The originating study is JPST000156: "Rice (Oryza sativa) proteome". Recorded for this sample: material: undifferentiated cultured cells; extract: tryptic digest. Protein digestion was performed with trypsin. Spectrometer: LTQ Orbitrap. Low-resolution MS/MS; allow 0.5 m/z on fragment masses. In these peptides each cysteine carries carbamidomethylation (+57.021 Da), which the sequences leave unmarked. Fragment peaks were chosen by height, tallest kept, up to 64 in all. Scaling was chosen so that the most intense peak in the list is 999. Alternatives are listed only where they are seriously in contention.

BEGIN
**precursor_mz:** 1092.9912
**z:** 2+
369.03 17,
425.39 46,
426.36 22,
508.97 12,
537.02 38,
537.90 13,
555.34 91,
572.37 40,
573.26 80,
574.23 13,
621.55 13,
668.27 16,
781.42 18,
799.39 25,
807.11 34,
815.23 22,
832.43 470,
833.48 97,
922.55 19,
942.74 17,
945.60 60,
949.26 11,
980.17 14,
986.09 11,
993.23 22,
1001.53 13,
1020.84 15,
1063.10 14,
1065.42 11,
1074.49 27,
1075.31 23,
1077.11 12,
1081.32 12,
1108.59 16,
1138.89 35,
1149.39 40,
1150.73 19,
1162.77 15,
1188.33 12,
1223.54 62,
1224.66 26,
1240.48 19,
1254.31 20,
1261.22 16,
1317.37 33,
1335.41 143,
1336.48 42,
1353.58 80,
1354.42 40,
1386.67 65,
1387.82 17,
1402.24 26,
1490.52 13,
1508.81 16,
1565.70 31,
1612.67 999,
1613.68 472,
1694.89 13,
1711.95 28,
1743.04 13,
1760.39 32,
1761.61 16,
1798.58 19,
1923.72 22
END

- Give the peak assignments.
  425.39 is y3 | 555.34 is b6-H2O or y4-NH3 | 572.37 is y4 | 573.26 is b6 | 574.23 is b6 M+1 | 799.39 is b8 | 807.11 is y12 2+ | 832.43 is y6 | 833.48 is y6 M+1 | 945.60 is y7 | 993.23 is y16 2+ | 1108.59 is y8 | 1223.54 is y9 | 1224.66 is y9 M+1 | 1335.41 is b12-H2O | 1336.48 is b12-H2O M+1 | 1353.58 is b12 | 1354.42 is b12 M+1 | 1386.67 is y10 | 1387.82 is y10 M+1 | 1612.67 is y12 | 1711.95 is y13 | 1923.72 is b16

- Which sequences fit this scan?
  EAGESVPEYDYLPYFYSR (near certain, 99%)

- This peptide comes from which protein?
  Monodehydroascorbate reductase 4, cytosolic (MDAR4, Q6ZJ08), residues 334 to 351 (not unique: other genes encoding it, 2).

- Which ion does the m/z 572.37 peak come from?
  m/z 572.37 is identified as y4, representing the last 4 residues (FYSR), charge 1+.